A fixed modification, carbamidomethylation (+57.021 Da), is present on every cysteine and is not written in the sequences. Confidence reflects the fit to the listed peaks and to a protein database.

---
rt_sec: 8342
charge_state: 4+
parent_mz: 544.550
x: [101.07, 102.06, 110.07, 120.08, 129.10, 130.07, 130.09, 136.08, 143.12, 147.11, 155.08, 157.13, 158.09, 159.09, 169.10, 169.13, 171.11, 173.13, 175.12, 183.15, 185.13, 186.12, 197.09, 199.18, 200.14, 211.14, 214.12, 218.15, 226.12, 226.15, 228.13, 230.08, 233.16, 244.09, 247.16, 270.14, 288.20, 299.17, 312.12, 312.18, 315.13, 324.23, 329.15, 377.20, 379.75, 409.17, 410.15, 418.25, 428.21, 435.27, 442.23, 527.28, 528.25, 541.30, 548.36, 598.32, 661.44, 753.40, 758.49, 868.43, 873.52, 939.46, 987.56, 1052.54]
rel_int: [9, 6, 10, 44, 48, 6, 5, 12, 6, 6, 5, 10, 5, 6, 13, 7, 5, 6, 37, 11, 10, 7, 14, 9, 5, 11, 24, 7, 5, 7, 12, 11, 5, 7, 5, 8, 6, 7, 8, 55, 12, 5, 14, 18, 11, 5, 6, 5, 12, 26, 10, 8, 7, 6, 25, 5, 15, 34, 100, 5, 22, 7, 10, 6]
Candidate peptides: {"INEAIVAVQ[Deamidated]AIIADPKTDHR": 0.90, "INEAIVAVQAIIADPKTDHR as its M+1 isotope": 0.05}
Either deamidation, or the instrument picked a heavier isotope.
Formula: C95H159N27O31
Calculated mass: 2174.1695 Da
Bond coverage: 10 of 19
Protein match: RNA transcription, translation and transport factor protein (RTRAF, Q9Y224)
Location: 219-238
Measured neutral mass: 2174.171 Da
Order taken from the database: I1-N2, E3-A4, V6-I11, P15-K16, T17-D18
Marked peaks, assuming the first: 102.06 is imm. E, 110.07 is imm. H, 158.09 is y1-NH3, 175.12 is y1, 200.14 is a2, 228.13 is b2, 312.18 is y2, 315.13 is internal-NEA, 377.20 is y6++, 428.21 is b4, 442.23 is internal-DPKT, 528.25 is y4, 541.30 is b5, 753.40 is y6, 868.43 is y7, 939.46 is y8, 1052.54 is y9

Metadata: The sample comes from Homo sapiens. Experimental condition: material: peripheral blood mononuclear cells; treatment: inflammatory stimulation plus dexamethasone; extract: nuclear proteins; method: Q Exactive LC-MS/MS. Protein digestion was performed with trypsin. Which fragmentation method? HCD.